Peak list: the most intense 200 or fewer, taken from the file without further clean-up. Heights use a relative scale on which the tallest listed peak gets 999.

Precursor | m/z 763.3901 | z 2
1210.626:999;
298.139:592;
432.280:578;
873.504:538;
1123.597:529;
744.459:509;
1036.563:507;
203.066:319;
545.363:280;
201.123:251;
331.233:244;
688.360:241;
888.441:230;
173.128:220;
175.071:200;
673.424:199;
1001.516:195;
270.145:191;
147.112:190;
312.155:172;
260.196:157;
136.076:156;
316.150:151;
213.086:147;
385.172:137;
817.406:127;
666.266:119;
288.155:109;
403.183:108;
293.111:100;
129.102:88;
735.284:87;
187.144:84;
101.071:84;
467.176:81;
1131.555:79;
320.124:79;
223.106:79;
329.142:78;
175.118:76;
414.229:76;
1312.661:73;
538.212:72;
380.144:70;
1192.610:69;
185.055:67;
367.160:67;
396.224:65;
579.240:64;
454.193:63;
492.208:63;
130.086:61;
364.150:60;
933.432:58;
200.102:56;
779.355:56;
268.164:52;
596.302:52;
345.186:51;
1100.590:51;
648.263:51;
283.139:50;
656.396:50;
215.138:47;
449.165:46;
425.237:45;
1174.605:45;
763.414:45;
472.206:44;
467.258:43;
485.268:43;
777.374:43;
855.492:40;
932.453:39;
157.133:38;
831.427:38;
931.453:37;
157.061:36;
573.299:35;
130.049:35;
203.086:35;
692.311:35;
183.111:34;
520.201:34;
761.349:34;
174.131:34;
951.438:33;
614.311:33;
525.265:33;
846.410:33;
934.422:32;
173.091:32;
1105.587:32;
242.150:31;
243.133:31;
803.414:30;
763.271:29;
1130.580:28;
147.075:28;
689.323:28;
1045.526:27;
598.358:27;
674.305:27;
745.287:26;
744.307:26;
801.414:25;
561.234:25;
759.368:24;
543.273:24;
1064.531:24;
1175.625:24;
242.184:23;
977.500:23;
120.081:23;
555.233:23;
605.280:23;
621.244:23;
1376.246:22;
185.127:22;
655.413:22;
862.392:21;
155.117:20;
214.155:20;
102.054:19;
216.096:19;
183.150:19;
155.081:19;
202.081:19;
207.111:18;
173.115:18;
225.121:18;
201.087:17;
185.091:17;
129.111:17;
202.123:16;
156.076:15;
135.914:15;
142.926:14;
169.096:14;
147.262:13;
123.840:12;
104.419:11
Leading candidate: DSISSYEAQITALK (confidence 99%)
Modifications: none
Molecular formula: C66H108N16O25
Calculated mass: 1524.7672 Da
Matched intensity: 66%
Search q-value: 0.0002
Labelled peaks: 101.071: imm(Q) | 102.054: imm(E) | 129.102: y1-H2O+ | 130.086: y1-NH3+ | 136.076: imm(Y) | 147.112: y1+ | 155.081: int TA-H2O | 157.133: int AL-CO | 173.091: int TA | 173.128: int SI-CO | 174.131: int SI-CO isotope | 175.071: a2+ | 183.111: int SI-H2O | 185.055: b2-H2O+ | 185.127: int AL | 187.144: int IT-CO | 200.102: int AQ | 201.087: int EA | 201.123: int SI | 203.066: b2+ | 214.155: int QI-CO | 215.138: int IT | 242.150: int QI | 242.184: y2-H2O+ | 260.196: y2+ | 288.155: a3+ | 293.111: int YE | 298.139: b3-H2O+ | 316.150: b3+ | 329.142: int EAQ | 331.233: y3+ | 364.150: int YEA | 380.144: int SYE | 385.172: b4-H2O+ | 403.183: b4+ | 432.280: y4+ | 467.176: int SSYE | 472.206: b5-H2O+ | 492.208: int YEAQ | 545.363: y5+ | 655.413: y6-H2O+ | 656.396: y6-NH3+ | 673.424: y6+ | 744.459: y7+ | 855.492: y8-H2O+ | 873.504: y8+ | 1036.563: y9+ | 1105.587: y10-H2O+ | 1123.597: y10+ | 1192.610: y11-H2O+ | 1210.626: y11+

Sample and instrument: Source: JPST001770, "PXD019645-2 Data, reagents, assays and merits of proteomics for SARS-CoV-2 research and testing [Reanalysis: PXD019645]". Proteolysis: trypsin. Recorded on Orbitrap Fusion Lumos.